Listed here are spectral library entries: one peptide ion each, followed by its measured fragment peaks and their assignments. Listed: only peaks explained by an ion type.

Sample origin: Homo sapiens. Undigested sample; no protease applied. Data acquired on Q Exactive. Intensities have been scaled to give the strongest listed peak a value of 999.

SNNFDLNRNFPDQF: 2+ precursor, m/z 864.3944
120.080; I=115 <imm(F)>
202.082; I=261 <b(2)>
213.087; I=73 <internal PD>
276.135; I=153 <y(2)-H2O>
277.119; I=197 <y(2)-NH3>
294.144; I=81 <y(2)>
299.097; I=68 <b(3)-NH3>
316.125; I=104 <b(3)>
341.145; I=390 <internal PDQ>
463.196; I=74 <b(4)>
488.214; I=60 <y(4)-H2O>
489.198; I=149 <y(4)-NH3>
506.226; I=621 <y(4)>
603.276; I=69 <b(10)-NH3(2+)>
923.449; I=133 <y(7)>
961.436; I=89 <b(8)>
1037.484; I=243 <y(8)>
1075.495; I=203 <b(9)>
1150.553; I=164 <y(9)>
1194.567; I=999 <a(10)>
1204.569; I=105 <b(10)-H2O>
1205.531; I=212 <b(10)-NH3>
1222.559; I=975 <b(10)>
1265.601; I=419 <y(10)>
1412.654; I=323 <y(11)>
1434.643; I=412 <b(12)>
Estimated confidence: 0.99

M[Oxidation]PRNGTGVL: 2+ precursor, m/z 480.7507
129.102; I=47 <internal GV-CO>
132.102; I=143 <y(1)>
157.097; I=22 <internal GV>
231.170; I=26 <y(2)>
337.158; I=15 <b(6)(2+)>
572.263; I=16 <b(5)>
583.292; I=12 <internal PRNGTG>
609.313; I=12 <b(6)-CH4SO>
645.315; I=10 <a(6)>
655.298; I=36 <b(6)-H2O>
666.332; I=79 <b(7)-CH4SO>
673.307; I=61 <b(6)>
702.336; I=34 <a(7)>
712.320; I=124 <b(7)-H2O>
713.307; I=15 <b(7)-NH3>
730.329; I=999 <b(7)>
765.401; I=61 <b(8)-CH4SO>
801.403; I=330 <a(8)>
829.395; I=231 <b(8)>
Estimated confidence: 0.99

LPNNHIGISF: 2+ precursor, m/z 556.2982
120.078; I=180 <imm(F)>
166.086; I=333 <y(1)>
183.149; I=82 <a(2)>
201.123; I=34 <internal IS>
211.144; I=48 <b(2)>
235.106; I=49 <y(2)-H2O>
253.118; I=579 <y(2)>
258.144; I=32 <internal GIS>
365.189; I=41 <b(7)-NH3(2+)>
366.152; I=35 <internal NNH>
463.203; I=143 <internal PNNH>
479.236; I=63 <internal NNHI>
548.292; I=93 <a(5)>
559.261; I=35 <b(5)-NH3>
576.289; I=387 <b(5)>
633.310; I=285 <internal PNNHIG>
661.381; I=59 <a(6)>
689.371; I=136 <b(6)>
718.396; I=355 <a(7)>
729.364; I=120 <b(7)-NH3>
746.394; I=999 <b(7)>
787.410; I=37 <y(7)>
831.484; I=299 <a(8)>
859.476; I=271 <b(8)>
901.452; I=199 <y(8)>
928.494; I=145 <b(9)-H2O>
946.516; I=130 <b(9)>
998.506; I=919 <y(9)>
Estimated confidence: 0.99